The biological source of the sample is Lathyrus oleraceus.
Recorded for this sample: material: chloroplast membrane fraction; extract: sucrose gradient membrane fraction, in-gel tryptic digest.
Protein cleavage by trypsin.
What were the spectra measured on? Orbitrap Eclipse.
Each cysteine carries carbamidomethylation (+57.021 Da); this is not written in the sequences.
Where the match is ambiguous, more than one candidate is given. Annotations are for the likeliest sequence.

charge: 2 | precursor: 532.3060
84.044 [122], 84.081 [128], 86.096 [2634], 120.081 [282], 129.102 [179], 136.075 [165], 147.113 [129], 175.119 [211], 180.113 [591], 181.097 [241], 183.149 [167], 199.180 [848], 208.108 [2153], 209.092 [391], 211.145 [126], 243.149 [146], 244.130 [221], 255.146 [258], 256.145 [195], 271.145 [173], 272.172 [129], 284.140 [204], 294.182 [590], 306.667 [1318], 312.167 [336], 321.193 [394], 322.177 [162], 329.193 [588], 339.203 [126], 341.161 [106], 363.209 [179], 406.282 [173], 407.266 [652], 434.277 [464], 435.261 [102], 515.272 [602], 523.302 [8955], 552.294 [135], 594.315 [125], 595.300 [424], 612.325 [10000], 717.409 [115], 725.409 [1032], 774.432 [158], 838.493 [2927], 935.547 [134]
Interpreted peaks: immonium Q-NH3 84.044, immonium L/I 86.096, y1 175.119, int(PI-CO) 183.149, b2-H2O 208.108, b2-NH3 209.092, int(PI) 211.145, y2-NH3 255.146, int(PW-CO) 256.145, y2 272.172, int(PW) 284.140, y5²⁺ 306.667, y3-NH3 312.167, b3-H2O 321.193, b3-NH3 322.177, y3 329.193, b3 339.203, int(PWG) 341.161, y6²⁺ 363.209, b4-H2O 434.277, b4-NH3 435.261, y4 515.272, prec-H2O²⁺ 523.302, y5-NH3 595.300, y5 612.325, b6-H2O 717.409, y6 725.409, b7-H2O 774.432, y7 838.493, y8 935.547
Matches:
  QPIIPWGPR [confident]
Calculated mass: 1062.5974 Da | Cleavages seen: 8 of 8 | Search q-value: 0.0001 | Protein match: Uncharacterized protein (KIW84_030279, A0A9D5AZ73) | Protein positions: 202-210